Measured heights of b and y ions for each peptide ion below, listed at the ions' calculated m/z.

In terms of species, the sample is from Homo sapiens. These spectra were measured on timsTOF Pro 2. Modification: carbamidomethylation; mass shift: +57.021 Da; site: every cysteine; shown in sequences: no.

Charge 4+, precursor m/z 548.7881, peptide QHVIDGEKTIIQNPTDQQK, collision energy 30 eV
266.125 28 b2+
358.682 60 y6++
365.193 11 b3+
390.188 34 b7++
403.230 30 y3+
454.235 34 b8++
478.277 25 b4+
479.733 55 y8++
504.759 100 b9++
518.257 68 y4+
561.301 52 b10++
593.304 37 b5+
617.843 37 b11++
619.305 84 y5+
650.326 39 b6+
681.872 52 b12++
707.388 41 y12++
716.357 84 y6+
779.368 95 b7+
800.420 28 y14++
830.400 14 y7+
907.463 35 b8+
958.459 39 y8+
959.487 31 b17++
1008.511 5 b9+
1121.595 13 b10+
1234.679 41 b11+

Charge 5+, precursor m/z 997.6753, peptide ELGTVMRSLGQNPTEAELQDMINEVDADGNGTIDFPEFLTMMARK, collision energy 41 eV
522.779 83 b10++
636.332 53 y5+
742.880 65 b14++
787.413 55 b7+
799.907 97 y13++
850.431 60 y14++
907.441 47 b17++
935.963 55 y16++
964.474 57 y17++
987.529 61 b9+
997.532 74 y8+
1028.012 50 b19++
1044.551 62 b10+
1085.526 74 b20++
1115.019 44 y20++
1151.046 100 b21++
1164.554 62 y21++
1172.609 50 b11+
1207.588 66 b22++
1223.628 63 y10+
1264.610 62 b23++
1286.096 50 y23++
1286.652 67 b12+
1329.131 57 b24++

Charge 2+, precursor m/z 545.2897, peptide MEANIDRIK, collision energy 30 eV
261.090 29 b2+
332.127 33 b3+
416.298 12 y3+
446.170 8 b4+
531.325 42 y4+
644.409 41 y5+
674.281 33 b6+
758.452 33 y6+
829.489 100 y7+
830.383 18 b7+
943.467 20 b8+
958.532 46 y8+

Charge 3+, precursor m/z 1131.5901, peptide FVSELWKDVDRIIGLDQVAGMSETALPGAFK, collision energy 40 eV
519.293 100 y5+
576.303 67 b5+
804.461 19 y8+
933.504 36 y9+
944.004 84 b16++
952.993 75 y19++
1020.536 89 y10+
1057.568 50 b18++
1087.586 47 y21++
1093.086 98 b19++
1187.117 97 b21++
1208.598 7 y12+
1279.635 79 y13+
1378.703 72 y14+
1506.762 30 y15+

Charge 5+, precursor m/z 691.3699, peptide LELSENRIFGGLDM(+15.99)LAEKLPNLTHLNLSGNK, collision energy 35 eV
243.134 81 b2+
356.218 91 b3+
492.267 7 y9++
580.309 88 b10++
632.336 71 y6+
654.357 67 y12++
665.362 49 b12++
710.899 91 y13++
745.420 86 y7+
774.946 75 y14++
842.437 37 b7+
852.935 96 b15++
874.986 100 y16++
882.479 25 y8+
931.528 61 y17++
983.527 79 y9+
1307.707 45 y12+

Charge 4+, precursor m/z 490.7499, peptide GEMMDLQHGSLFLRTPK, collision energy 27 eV
381.237 83 y6++
437.779 5 y7++
481.295 5 y8++
501.314 45 y4+
578.335 100 y10++
614.398 63 y5+
642.365 52 y11++
698.907 73 y12++
756.420 88 y13++
761.467 45 y6+
821.940 37 y14++
907.440 26 b16++
961.583 38 y8+
1018.604 40 y9+
1155.663 74 y10+
1615.772 5 b14+

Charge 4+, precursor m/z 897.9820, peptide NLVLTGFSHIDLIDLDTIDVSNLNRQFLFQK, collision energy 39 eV
228.134 43 b2+
327.203 100 b3+
440.287 59 b4+
535.324 38 y4+
541.334 35 b5+
597.343 44 y9++
682.392 39 y5+
697.881 43 y11++
747.415 55 y12++
769.914 37 b14++
804.928 22 y13++
861.470 17 y14++
911.994 42 y15++
969.508 58 y16++
969.515 57 b9+
1026.050 66 y17++
1082.599 46 b10+
1083.563 59 y18++
1140.105 31 y19++
1193.679 5 y9+
1196.647 51 y20++
1197.626 44 b11+
1254.161 20 y21++
1255.163 31 b23++
1307.722 44 y10+
1312.184 37 b24++
1423.794 23 b13+
1496.282 9 y25++

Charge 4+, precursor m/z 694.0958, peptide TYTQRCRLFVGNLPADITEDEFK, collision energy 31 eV
384.674 48 y6++
441.216 44 y7++
498.730 12 y8++
538.251 10 y4+
540.274 30 b8++
582.775 71 y10++
639.317 36 y11++
667.293 38 y5+
691.854 27 b11++
748.875 56 b12++
768.341 50 y6+
805.417 100 b13++
881.425 22 y7+
889.462 21 b15++
946.975 79 b16++
996.452 20 y8+
1003.517 27 b17++
1054.041 24 b18++
1067.489 24 y9+
1164.542 16 y10+

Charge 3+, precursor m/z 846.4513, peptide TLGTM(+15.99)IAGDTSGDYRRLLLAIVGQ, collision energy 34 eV
373.208 63 b4+
520.244 61 b5+
633.328 97 b6+
704.365 66 b7+
761.386 60 b8+
831.470 83 y15++
876.413 37 b9+
888.984 18 y16++
917.495 74 y17++
953.013 76 y18++
977.461 47 b10+
1009.555 76 y19++
1118.094 59 b21++
1162.107 100 y22++
1167.628 56 b22++
1196.139 67 b23++
1218.649 29 y23++

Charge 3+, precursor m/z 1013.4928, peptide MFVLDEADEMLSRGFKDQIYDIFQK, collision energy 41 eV
279.116 53 b2+
378.185 84 b3+
491.269 23 b4+
535.324 74 y4+
606.296 61 b5+
722.877 59 y11++
735.338 83 b6+
806.375 53 b7+
813.414 77 y6+
829.438 82 y13++
921.402 15 b8+
935.447 55 b16++
992.961 61 b17++
1117.052 24 y18++
1152.570 36 y19++
1169.584 23 y9+
1217.091 100 y20++
1252.577 65 b21++
1274.605 39 y21++
1297.679 50 y10+
1331.147 68 y22++
1380.681 68 y23++
1454.215 48 y24++

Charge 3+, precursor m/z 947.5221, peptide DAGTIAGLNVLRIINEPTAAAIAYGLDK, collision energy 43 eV
244.093 10 b3+
262.140 8 y2+
345.140 73 b4+
375.224 2 y3+
425.737 4 y8++
432.245 21 y4+
458.225 36 b5+
461.256 2 y9++
496.774 5 y10++
529.262 46 b6+
547.298 3 y11++
586.283 20 b7+
591.336 57 b12++
595.309 23 y5+
595.824 51 y12++
647.878 15 b13++
660.346 2 y13++
666.346 23 y6+
699.367 17 b8+
704.420 12 b14++
717.367 6 y14++
761.441 11 b15++
773.909 10 y15++
779.430 22 y7+
813.410 5 b9+
825.962 22 b16++
830.451 6 y16++
850.467 25 y8+
874.489 4 b17++
908.502 26 y17++
912.479 12 b10+
921.504 26 y9+
925.013 2 b18++
960.531 5 b19++
965.044 33 y18++
992.541 16 y10+
996.050 9 b20++
1014.578 28 y19++
1025.563 5 b11+
1031.568 6 b21++
1071.599 41 y20++
1088.110 5 b22++
1093.589 17 y11+
1123.629 3 b23++
1128.141 17 y21++
1156.652 92 y22++
1181.664 13 b12+
1190.642 66 y12+
1192.171 100 y23++
1233.671 1 b25++
1248.713 26 y24++
1290.213 2 b26++
1294.748 15 b13+
1299.237 7 y25++
1319.684 12 y13+
1327.747 7 y26++
1347.727 4 b27++
1407.832 8 b14+
1433.727 17 y14+
1521.875 3 b15+
1546.811 4 y15+
1650.917 6 b16+
1659.895 3 y16+

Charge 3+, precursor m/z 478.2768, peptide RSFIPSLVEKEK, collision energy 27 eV
244.140 20 b2+
276.155 24 y2+
316.684 25 y5++
373.226 42 y6++
391.209 86 b3+
401.235 19 b7++
404.250 29 y3+
465.269 19 y8++
504.293 100 b4+
515.290 15 b9++
533.293 69 y4+
595.345 6 y10++
632.361 40 y5+
643.859 18 b11++
688.378 29 b6+
745.445 45 y6+
801.462 29 b7+
832.477 53 y7+
900.530 9 b8+
929.530 9 y8+
1029.573 12 b9+

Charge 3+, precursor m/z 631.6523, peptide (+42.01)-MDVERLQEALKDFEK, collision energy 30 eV
276.155 34 y2+
289.085 26 b2+
333.676 31 y5++
423.224 55 y3+
425.737 31 y7++
490.258 26 y8++
517.196 31 b4+
522.245 21 b8++
538.251 49 y4+
614.306 25 b10++
666.346 55 y5+
673.297 19 b5+
688.880 14 y11++
735.867 32 b12++
753.402 50 y12++
779.430 30 y6+
786.381 11 b6+
802.936 39 y13++
809.401 25 b13++
850.467 43 y7+
860.449 100 y14++
873.922 28 b14++
914.440 17 b7+
979.509 19 y8+
1043.483 9 b8+
1107.568 18 y9+
1114.520 14 b9+
1220.652 9 y10+
1227.604 13 b10+